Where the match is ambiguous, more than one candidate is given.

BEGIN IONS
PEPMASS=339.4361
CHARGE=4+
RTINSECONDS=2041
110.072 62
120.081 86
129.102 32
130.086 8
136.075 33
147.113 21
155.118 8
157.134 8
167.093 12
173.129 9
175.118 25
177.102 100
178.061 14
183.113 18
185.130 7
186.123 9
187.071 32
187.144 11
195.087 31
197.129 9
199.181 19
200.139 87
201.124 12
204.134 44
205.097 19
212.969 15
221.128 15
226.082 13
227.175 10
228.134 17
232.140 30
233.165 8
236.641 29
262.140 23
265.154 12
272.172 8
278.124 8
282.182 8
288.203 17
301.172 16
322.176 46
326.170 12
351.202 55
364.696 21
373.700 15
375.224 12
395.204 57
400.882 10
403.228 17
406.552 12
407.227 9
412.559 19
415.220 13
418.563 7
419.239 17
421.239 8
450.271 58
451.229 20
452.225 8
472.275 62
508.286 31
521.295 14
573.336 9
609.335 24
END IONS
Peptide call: TGHSLLHTLYGR
Match probability: 99%
Modifications: none
Molecular formula: C60H95N19O17
Precursor mass error: -0.0 ppm
Explained intensity: 23%
Bonds covered: 7 of 11
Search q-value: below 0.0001
Organism: Bos taurus
Measured neutral mass: 1353.715 Da
Ion assignments: y1 (175.118), y2 (232.140), y3 (395.204), y4 (508.286), y11^3 (418.563), b6 (609.335), b7^2 (373.700), y7-18^2 (421.239), y9-18^2 (521.295), b3-18 (278.124), b7-18^2 (364.696), b8-18^2 (415.220), immonium H (110.072), immonium Y (136.075)

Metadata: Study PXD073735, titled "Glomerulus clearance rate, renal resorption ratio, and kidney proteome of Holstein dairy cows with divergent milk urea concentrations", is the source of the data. Taxon: Bos taurus. The protease here was trypsin. Acquired on Q Exactive HF.